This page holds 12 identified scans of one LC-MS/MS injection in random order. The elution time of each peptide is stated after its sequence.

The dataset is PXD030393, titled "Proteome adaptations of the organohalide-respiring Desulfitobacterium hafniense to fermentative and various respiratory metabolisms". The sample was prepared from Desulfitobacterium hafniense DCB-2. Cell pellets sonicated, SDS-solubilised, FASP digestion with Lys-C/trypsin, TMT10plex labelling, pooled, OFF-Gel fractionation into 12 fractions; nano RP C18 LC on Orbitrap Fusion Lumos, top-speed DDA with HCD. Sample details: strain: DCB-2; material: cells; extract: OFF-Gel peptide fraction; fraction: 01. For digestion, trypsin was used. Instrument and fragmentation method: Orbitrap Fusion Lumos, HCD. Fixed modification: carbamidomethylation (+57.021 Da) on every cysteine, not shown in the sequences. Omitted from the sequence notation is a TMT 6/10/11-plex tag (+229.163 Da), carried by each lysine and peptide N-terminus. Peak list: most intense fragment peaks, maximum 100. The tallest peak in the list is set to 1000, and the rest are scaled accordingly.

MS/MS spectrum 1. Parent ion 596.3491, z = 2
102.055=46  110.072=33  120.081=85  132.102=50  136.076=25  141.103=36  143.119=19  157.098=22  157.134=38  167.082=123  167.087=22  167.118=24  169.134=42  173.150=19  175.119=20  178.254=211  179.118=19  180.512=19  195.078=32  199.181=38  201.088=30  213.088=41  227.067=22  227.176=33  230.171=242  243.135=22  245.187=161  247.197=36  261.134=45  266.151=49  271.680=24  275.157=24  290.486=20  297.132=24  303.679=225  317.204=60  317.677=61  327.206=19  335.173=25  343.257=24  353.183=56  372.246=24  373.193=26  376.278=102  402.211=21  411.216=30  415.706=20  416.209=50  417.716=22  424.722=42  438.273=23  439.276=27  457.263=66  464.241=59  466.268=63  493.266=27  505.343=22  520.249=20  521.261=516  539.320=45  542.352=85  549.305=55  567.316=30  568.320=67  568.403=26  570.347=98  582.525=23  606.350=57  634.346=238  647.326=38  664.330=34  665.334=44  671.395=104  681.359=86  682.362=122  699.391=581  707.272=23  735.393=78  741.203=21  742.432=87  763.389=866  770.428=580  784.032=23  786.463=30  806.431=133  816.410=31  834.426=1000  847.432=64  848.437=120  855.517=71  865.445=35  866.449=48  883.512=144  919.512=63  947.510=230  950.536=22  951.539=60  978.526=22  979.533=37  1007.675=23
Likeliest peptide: SM[+15.9949]GLEAILL - 0.99
Peak identities: 132.10 (y1 +L), 245.19 (y2 +L), 317.20 (b1 +S), 464.24 (b2 +M[+15.9949]), 521.26 (b3 +G), 634.35 (b4 +L), 763.39 (b5 +E), 834.43 (b6 +A), 947.51 (b7 +I), 227.18 (y2-H2O), 457.26 (b3-CH4SO), 570.35 (b4-CH4SO), 699.39 (b5-CH4SO), 770.43 (b6-CH4SO), 816.41 (b6-H2O), 883.51 (b7-CH4SO), 493.27 (a3), 606.35 (a4), 735.39 (a5), 806.43 (a6), 919.51 (a7), 102.06 (imm(E)), 230.17 (tag ion)
RT: 117.6 min

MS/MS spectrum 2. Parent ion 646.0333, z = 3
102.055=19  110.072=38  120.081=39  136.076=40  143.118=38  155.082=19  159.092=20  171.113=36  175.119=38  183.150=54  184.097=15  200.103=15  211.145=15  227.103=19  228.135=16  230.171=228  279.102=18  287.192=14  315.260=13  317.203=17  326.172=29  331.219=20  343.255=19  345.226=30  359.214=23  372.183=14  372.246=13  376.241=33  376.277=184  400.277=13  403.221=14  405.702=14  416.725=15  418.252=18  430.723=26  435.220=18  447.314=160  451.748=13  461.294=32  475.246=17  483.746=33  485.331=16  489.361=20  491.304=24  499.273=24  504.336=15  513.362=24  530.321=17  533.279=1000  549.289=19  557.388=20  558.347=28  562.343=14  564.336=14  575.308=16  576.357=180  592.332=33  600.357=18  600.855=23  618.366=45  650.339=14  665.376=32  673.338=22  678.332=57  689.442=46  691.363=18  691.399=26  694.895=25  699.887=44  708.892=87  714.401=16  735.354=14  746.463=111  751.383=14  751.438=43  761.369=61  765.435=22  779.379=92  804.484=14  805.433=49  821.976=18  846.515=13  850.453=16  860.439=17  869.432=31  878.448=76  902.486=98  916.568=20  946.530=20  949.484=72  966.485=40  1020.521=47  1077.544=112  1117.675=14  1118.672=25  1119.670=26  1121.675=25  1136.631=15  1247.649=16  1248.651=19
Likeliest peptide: EW[+3.9949]ETVAAGLGIEAK - 0.90
Peak identities: 376.28 (y1 +K), 447.31 (y2 +A), 576.36 (y3 +E), 689.44 (y4 +I), 345.23 (y4^2), 746.46 (y5 +G), 916.57 (y7 +GL), 359.21 (b1 +E), 549.29 (b2 +W[+3.9949]), 678.33 (b3 +E), 779.38 (b4 +T), 878.45 (b5 +V), 949.48 (b6 +A), 1020.52 (b7 +A), 1077.54 (b8 +G), 1247.65 (b10 +LG), 558.35 (y3-H2O), 761.37 (b4-H2O), 860.44 (b5-H2O), 331.22 (a1), 650.34 (a3), 751.38 (a4), 850.45 (a5), 200.10 (int AAG), 228.14 (int GLG), 102.06 (imm(E)), 159.09 (imm(W)), 230.17 (tag ion), 1248.65 (b10 isotope)
RT: 101.0 min

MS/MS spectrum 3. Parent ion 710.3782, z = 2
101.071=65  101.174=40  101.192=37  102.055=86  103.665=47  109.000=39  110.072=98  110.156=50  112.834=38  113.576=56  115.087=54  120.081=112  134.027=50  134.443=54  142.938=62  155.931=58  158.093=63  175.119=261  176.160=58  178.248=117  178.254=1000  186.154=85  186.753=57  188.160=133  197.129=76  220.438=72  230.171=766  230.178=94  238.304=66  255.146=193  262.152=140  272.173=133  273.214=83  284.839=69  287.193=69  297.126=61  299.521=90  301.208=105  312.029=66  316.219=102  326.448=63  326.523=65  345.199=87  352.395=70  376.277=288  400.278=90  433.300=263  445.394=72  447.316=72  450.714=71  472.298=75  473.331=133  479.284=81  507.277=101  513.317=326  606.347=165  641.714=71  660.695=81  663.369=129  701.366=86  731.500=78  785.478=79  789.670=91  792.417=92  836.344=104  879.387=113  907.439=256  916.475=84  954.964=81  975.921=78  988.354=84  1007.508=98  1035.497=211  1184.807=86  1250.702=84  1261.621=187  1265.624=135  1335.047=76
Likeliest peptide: GGYVGEDQIPR - 0.99
Peak identities: 175.12 (y1 +R), 272.17 (y2 +P), 513.32 (y4 +QI), 287.19 (b1 +G), 507.28 (b3 +GY), 606.35 (b4 +V), 663.37 (b5 +G), 792.42 (b6 +E), 907.44 (b7 +D), 1035.50 (b8 +Q), 158.09 (y1-NH3), 255.15 (y2-NH3), 316.22 (a2), 479.28 (a3), 1007.51 (a8), 701.37 (precursor-H2O^2), 101.07 (imm(Q)), 102.06 (imm(E)), 230.17 (tag ion)
RT: 67.6 min

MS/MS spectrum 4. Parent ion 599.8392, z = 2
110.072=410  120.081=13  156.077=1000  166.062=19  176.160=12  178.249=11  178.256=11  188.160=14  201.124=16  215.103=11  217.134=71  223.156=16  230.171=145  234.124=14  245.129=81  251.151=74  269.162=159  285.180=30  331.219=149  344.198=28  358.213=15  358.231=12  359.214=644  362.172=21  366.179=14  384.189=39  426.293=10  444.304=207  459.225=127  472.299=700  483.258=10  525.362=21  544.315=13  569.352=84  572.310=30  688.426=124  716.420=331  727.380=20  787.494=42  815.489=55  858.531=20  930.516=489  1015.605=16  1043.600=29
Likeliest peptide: EIPFVDLH - 0.99
Peak identities: 156.08 (y1 +H), 269.16 (y2 +L), 384.19 (y3 +D), 483.26 (y4 +V), 727.38 (y6 +PF), 359.21 (b1 +E), 472.30 (b2 +I), 569.35 (b3 +P), 716.42 (b4 +F), 815.49 (b5 +V), 930.52 (b6 +D), 1043.60 (b7 +L), 251.15 (y2-H2O), 366.18 (y3-H2O), 331.22 (a1), 444.30 (a2), 688.43 (a4), 787.49 (a5), 1015.61 (a7), 215.10 (int VD), 217.13 (int PF-CO), 245.13 (int PF), 344.20 (int PFV), 358.21 (int IPF), 362.17 (int FVD), 459.23 (int PFVD), 572.31 (int PFVDL), 110.07 (imm(H)), 120.08 (imm(F)), 230.17 (tag ion)
RT: 101.0 min

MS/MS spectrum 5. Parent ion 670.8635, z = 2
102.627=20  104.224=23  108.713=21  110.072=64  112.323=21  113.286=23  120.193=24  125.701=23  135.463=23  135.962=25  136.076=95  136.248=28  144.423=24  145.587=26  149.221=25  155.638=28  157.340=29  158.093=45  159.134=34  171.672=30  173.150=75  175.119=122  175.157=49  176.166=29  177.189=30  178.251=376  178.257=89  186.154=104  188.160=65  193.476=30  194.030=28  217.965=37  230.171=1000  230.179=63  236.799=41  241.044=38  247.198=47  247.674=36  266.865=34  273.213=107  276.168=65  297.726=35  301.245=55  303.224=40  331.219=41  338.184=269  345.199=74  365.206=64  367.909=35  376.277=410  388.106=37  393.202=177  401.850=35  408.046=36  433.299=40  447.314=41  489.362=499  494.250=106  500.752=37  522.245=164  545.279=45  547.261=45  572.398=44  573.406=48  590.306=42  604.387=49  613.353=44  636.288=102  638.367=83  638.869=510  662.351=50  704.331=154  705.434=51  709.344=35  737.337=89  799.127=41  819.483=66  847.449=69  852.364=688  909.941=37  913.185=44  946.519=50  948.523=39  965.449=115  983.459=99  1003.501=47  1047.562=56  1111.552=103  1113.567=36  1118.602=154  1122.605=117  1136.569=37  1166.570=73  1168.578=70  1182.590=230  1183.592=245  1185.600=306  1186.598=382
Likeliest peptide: M[+31.9898]ENTDLK - 0.90
Peak identities: 376.28 (y1 +K), 489.36 (y2 +L), 604.39 (y3 +D), 705.43 (y4 +T), 819.48 (y5 +N), 948.52 (y6 +E), 393.20 (b1 +M[+31.9898]), 522.25 (b2 +E), 636.29 (b3 +N), 737.34 (b4 +T), 852.36 (b5 +D), 965.45 (b6 +L), 365.21 (a1), 494.25 (a2), 709.34 (a4), 662.35 (precursor-NH3^2), 230.17 (tag ion)
RT: 60.2 min

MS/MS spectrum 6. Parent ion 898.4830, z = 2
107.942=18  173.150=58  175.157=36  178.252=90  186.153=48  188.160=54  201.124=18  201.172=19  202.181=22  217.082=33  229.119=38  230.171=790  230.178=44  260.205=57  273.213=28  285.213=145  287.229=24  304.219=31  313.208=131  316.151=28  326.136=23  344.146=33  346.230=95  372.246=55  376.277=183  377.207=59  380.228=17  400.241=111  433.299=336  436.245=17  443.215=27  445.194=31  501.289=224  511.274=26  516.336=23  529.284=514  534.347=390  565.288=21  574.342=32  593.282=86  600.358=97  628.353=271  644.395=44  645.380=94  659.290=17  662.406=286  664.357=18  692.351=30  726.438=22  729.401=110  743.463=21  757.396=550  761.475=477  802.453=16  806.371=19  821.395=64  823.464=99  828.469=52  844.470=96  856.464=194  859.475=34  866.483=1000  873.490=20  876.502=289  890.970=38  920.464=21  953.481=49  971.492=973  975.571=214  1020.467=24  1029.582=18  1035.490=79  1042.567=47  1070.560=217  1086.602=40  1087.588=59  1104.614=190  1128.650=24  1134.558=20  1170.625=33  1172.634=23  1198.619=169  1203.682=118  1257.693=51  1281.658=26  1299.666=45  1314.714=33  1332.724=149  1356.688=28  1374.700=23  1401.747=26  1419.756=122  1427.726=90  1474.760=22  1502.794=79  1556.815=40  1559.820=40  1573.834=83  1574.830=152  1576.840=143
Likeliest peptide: M[+15.9949]SEVEVDVQTGK - 0.99
Peak identities: 376.28 (y1 +K), 433.30 (y2 +G), 534.35 (y3 +T), 662.41 (y4 +Q), 761.48 (y5 +V), 876.50 (y6 +D), 975.57 (y7 +V), 1104.61 (y8 +E), 1203.68 (y9 +V), 1332.72 (y10 +E), 1419.76 (y11 +S), 377.21 (b1 +M[+15.9949]), 593.28 (b3 +SE), 692.35 (b4 +V), 821.40 (b5 +E), 920.46 (b6 +V), 1035.49 (b7 +D), 1134.56 (b8 +V), 516.34 (y3-H2O), 644.40 (y4-H2O), 645.38 (y4-NH3), 743.46 (y5-H2O), 859.48 (y6-NH3), 1086.60 (y8-H2O), 1087.59 (y8-NH3), 1314.71 (y10-H2O), 1401.75 (y11-H2O), 400.24 (b2-CH4SO), 529.28 (b3-CH4SO), 628.35 (b4-CH4SO), 757.40 (b5-CH4SO), 856.46 (b6-CH4SO), 971.49 (b7-CH4SO), 1070.56 (b8-CH4SO), 1198.62 (b9-CH4SO), 1299.67 (b10-CH4SO), 1356.69 (b11-CH4SO), 436.25 (a2), 565.29 (a3), 664.36 (a4), 866.48 (precursor-CH4SO^2), 316.15 (int SEV), 326.14 (int EVD-H2O), 344.15 (int EVD), 443.22 (int VEVD), 445.19 (int SEVE), 230.17 (tag ion)
RT: 71.0 min

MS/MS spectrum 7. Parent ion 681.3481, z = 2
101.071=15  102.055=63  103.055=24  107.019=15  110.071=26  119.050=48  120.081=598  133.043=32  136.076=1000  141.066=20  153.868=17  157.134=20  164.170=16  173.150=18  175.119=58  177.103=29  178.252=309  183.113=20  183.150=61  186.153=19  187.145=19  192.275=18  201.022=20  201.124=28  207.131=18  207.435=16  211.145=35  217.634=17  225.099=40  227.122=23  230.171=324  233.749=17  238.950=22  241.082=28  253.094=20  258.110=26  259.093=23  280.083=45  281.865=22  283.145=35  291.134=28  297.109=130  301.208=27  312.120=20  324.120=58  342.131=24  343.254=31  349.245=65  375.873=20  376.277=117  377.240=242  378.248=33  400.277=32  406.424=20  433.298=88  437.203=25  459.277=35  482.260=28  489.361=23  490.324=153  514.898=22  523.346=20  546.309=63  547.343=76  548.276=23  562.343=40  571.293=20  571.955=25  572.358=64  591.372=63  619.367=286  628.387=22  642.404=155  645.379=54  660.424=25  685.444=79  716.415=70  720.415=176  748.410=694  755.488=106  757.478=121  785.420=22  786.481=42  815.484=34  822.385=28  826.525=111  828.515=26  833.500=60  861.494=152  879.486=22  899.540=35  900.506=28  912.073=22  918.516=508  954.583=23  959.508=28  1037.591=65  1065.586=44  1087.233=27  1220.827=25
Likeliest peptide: FIEEIGFYD - 0.99
Peak identities: 297.11 (y2 +YD), 377.24 (b1 +F), 490.32 (b2 +I), 619.37 (b3 +E), 748.41 (b4 +E), 861.49 (b5 +I), 918.52 (b6 +G), 1065.59 (b7 +F), 900.51 (b6-H2O), 349.25 (a1), 591.37 (a3), 720.42 (a4), 833.50 (a5), 1037.59 (a7), 241.08 (int EE-H2O), 259.09 (int EE), 102.06 (imm(E)), 120.08 (imm(F)), 136.08 (imm(Y)), 230.17 (tag ion)
RT: 120.2 min

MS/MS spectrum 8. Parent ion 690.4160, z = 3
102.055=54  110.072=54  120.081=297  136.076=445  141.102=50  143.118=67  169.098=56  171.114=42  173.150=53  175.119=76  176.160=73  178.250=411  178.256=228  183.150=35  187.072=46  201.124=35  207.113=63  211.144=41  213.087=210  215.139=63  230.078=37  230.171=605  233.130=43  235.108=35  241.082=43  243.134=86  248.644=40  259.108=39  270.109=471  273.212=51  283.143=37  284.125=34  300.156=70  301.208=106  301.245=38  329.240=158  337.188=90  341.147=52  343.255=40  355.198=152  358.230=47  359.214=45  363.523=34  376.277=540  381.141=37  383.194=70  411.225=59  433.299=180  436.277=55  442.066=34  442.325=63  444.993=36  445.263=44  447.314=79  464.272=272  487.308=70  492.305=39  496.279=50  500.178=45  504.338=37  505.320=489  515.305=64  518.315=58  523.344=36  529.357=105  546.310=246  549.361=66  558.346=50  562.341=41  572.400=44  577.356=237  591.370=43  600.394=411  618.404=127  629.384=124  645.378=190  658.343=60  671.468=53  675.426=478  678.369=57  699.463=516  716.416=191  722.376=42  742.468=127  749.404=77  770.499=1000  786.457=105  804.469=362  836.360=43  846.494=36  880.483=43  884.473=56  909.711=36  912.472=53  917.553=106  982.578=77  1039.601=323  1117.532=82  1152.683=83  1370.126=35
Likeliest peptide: VISAVAPDGIIEGIEK - 0.99
Peak identities: 376.28 (y1 +K), 505.32 (y2 +E), 618.40 (y3 +I), 675.43 (y4 +G), 804.47 (y5 +E), 917.55 (y6 +I), 329.24 (b1 +V), 442.33 (b2 +I), 529.36 (b3 +S), 600.39 (b4 +A), 699.46 (b5 +V), 770.50 (b6 +A), 982.58 (b8 +PD), 1039.60 (b9 +G), 1152.68 (b10 +I), 487.31 (y2-H2O), 786.46 (y5-H2O), 301.25 (a1), 572.40 (a4), 671.47 (a5), 270.11 (int PDG), 284.13 (int APD), 300.16 (int IEG), 341.15 (int APDG), 383.19 (int VAPD), 496.28 (int PDGII), 102.06 (imm(E)), 230.17 (tag ion)
RT: 109.8 min

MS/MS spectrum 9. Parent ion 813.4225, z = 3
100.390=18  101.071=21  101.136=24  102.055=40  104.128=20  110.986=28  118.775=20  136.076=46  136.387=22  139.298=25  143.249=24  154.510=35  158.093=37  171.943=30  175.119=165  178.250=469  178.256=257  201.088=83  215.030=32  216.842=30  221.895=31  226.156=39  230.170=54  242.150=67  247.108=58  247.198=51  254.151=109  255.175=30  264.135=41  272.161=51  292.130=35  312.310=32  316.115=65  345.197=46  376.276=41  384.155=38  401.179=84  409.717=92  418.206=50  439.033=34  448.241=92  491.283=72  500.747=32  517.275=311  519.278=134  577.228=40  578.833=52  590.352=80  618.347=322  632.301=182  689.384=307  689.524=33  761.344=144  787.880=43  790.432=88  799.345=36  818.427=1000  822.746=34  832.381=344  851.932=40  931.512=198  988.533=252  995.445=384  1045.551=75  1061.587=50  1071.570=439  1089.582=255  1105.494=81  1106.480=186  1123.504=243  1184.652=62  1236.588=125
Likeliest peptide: W[+31.9898]AVAELGTLIQYAEDVNER - 0.90
Peak identities: 175.12 (y1 +R), 418.21 (y3 +NE), 517.28 (y4 +V), 632.30 (y5 +D), 761.34 (y6 +E), 832.38 (y7 +A), 995.45 (y8 +Y), 1123.50 (y9 +Q), 1236.59 (y10 +I), 448.24 (b1 +W[+31.9898]), 519.28 (b2 +A), 618.35 (b3 +V), 689.38 (b4 +A), 818.43 (b5 +E), 931.51 (b6 +L), 988.53 (b7 +G), 1089.58 (b8 +T), 158.09 (y1-NH3), 401.18 (y3-NH3), 1105.49 (y9-H2O), 1106.48 (y9-NH3), 1071.57 (b8-H2O), 1184.65 (b9-H2O), 491.28 (a2), 590.35 (a3), 790.43 (a5), 1061.59 (a8), 201.09 (int AE), 242.15 (int IQ), 254.15 (int LGT-H2O), 264.14 (int QY-CO), 272.16 (int LGT), 292.13 (int QY), 316.12 (int AED), 101.07 (imm(Q)), 102.06 (imm(E)), 136.08 (imm(Y)), 230.17 (tag ion)
RT: 126.8 min

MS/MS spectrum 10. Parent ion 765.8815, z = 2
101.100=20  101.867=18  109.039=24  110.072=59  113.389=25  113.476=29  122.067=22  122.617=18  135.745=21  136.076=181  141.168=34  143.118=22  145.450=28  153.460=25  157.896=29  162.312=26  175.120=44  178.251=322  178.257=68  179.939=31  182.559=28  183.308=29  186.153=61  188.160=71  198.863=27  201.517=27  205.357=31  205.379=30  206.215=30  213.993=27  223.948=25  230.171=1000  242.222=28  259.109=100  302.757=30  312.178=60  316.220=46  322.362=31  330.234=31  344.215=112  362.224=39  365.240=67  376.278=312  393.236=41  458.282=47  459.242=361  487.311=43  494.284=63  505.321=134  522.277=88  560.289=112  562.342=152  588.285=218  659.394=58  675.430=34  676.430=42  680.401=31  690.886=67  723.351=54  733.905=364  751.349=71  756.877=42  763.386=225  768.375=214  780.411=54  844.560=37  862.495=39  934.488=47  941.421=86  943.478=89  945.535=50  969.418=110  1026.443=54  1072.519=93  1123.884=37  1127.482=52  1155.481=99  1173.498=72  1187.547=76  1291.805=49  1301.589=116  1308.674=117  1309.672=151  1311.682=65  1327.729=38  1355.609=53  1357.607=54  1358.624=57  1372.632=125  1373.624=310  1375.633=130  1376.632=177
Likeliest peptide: NDEYW[+31.9898]GEK - 0.90
Peak identities: 376.28 (y1 +K), 505.32 (y2 +E), 562.34 (y3 +G), 780.41 (y4 +W[+31.9898]), 943.48 (y5 +Y), 1072.52 (y6 +E), 1187.55 (y7 +D), 344.22 (b1 +N), 459.24 (b2 +D), 588.29 (b3 +E), 751.35 (b4 +Y), 969.42 (b5 +W[+31.9898]), 1026.44 (b6 +G), 1155.48 (b7 +E), 487.31 (y2-H2O), 763.39 (y4-NH3), 316.22 (a1), 560.29 (a3), 723.35 (a4), 941.42 (a5), 1127.48 (a7), 756.88 (precursor-H2O^2), 136.08 (imm(Y)), 230.17 (tag ion)
RT: 67.7 min

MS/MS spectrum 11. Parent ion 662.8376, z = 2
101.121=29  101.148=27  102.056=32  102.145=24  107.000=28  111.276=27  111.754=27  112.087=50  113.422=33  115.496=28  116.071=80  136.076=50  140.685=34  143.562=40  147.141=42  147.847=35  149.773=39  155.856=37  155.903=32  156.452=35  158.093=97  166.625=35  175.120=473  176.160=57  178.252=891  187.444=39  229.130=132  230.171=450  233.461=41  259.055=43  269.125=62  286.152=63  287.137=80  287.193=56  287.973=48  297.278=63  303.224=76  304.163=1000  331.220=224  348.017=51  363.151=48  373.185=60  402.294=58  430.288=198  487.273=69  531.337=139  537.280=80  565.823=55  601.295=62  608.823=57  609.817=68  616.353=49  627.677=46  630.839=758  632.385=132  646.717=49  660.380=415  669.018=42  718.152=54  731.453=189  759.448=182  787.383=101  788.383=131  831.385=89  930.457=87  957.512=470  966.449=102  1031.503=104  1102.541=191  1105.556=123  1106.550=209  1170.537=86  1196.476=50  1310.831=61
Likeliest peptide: TVTEVM[+15.9949]DER - 0.99
Peak identities: 175.12 (y1 +R), 304.16 (y2 +E), 331.22 (b1 +T), 430.29 (b2 +V), 531.34 (b3 +T), 660.38 (b4 +E), 759.45 (b5 +V), 158.09 (y1-NH3), 286.15 (y2-H2O), 287.14 (y2-NH3), 601.30 (y5-CH4SO), 831.39 (y7-CH4SO), 930.46 (y8-CH4SO), 957.51 (b7-CH4SO), 303.22 (a1), 402.29 (a2), 632.39 (a4), 731.45 (a5), 630.84 (precursor-CH4SO^2), 102.06 (imm(E)), 112.09 (imm(R-NH3)), 230.17 (tag ion)
RT: 55.4 min

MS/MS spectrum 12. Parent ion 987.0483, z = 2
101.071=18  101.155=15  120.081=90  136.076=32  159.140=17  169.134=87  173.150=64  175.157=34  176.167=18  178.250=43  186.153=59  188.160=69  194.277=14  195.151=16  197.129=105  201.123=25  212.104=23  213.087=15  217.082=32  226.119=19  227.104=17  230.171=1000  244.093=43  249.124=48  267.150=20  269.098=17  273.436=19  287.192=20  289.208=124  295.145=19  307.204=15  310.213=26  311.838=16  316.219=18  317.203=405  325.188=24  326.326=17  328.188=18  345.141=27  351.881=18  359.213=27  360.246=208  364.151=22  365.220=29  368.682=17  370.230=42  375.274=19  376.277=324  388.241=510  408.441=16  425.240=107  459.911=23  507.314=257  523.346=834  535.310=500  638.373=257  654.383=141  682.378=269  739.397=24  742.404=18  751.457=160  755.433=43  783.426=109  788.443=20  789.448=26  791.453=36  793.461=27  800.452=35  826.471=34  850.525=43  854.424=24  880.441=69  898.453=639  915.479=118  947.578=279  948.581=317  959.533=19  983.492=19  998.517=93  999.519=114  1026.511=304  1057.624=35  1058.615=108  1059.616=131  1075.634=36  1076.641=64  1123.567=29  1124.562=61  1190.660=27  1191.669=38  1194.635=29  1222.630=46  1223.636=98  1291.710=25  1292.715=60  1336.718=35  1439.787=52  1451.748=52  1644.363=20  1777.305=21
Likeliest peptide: SAFFTDQPVIDFK - 0.99
Peak identities: 376.28 (y1 +K), 523.35 (y2 +F), 638.37 (y3 +D), 751.46 (y4 +I), 850.53 (y5 +V), 947.58 (y6 +P), 1075.63 (y7 +Q), 1190.66 (y8 +D), 1291.71 (y9 +T), 317.20 (b1 +S), 388.24 (b2 +A), 535.31 (b3 +F), 682.38 (b4 +F), 783.43 (b5 +T), 898.45 (b6 +D), 1026.51 (b7 +Q), 1123.57 (b8 +P), 1222.63 (b9 +V), 1057.62 (y7-H2O), 1058.62 (y7-NH3), 370.23 (b2-H2O), 880.44 (b6-H2O), 289.21 (a1), 360.25 (a2), 507.31 (a3), 654.38 (a4), 755.43 (a5), 998.52 (a7), 1194.64 (a9), 169.13 (int PV-CO), 197.13 (int PV), 217.08 (int TD), 226.12 (int QP), 244.09 (int DQ), 249.12 (int FT), 267.15 (int FF-CO), 295.15 (int FF), 310.21 (int PVI), 325.19 (int QPV), 328.19 (int VID), 345.14 (int TDQ), 364.15 (int FTD), 425.24 (int PVID), 101.07 (imm(Q)), 120.08 (imm(F)), 230.17 (tag ion), 948.58 (y6 isotope), 999.52 (a7 isotope), 1059.62 (y7-NH3 isotope), 1191.67 (y8 isotope)
RT: 110.5 min